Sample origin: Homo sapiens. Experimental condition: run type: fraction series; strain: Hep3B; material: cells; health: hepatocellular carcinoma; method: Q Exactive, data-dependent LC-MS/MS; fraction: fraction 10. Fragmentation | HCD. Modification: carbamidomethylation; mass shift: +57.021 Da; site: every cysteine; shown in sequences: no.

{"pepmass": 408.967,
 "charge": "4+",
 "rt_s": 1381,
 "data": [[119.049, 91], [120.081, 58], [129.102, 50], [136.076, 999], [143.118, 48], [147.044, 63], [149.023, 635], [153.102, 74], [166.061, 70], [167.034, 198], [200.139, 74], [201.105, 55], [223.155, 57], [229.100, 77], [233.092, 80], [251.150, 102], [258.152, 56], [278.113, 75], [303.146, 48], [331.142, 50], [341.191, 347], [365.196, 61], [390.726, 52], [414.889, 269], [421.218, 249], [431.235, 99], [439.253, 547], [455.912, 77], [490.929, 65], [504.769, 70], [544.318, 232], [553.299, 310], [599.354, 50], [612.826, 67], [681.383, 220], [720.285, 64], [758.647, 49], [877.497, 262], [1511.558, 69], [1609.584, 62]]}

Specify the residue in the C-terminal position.
That is arginine (R).

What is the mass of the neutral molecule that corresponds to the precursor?
A neutral mass of 1631.839 Da follows from (m/z − 1.00728) × 4.

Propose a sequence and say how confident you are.
YNIHPMPVHLQQR [99%]

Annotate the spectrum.
136.076 -> Y immonium; 201.105 -> internal PM-CO; 223.155 -> internal IH-CO; 229.100 -> internal PM; 251.150 -> internal IH; 278.113 -> b2; 341.191 -> y5^2; 390.726 -> y6^2; 414.889 -> y10^3; 431.235 -> y3; 439.253 -> y7^2; 504.769 -> y8^2; 544.318 -> y4; 553.299 -> y9^2; 681.383 -> y5; 877.497 -> y7

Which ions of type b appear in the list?
b2.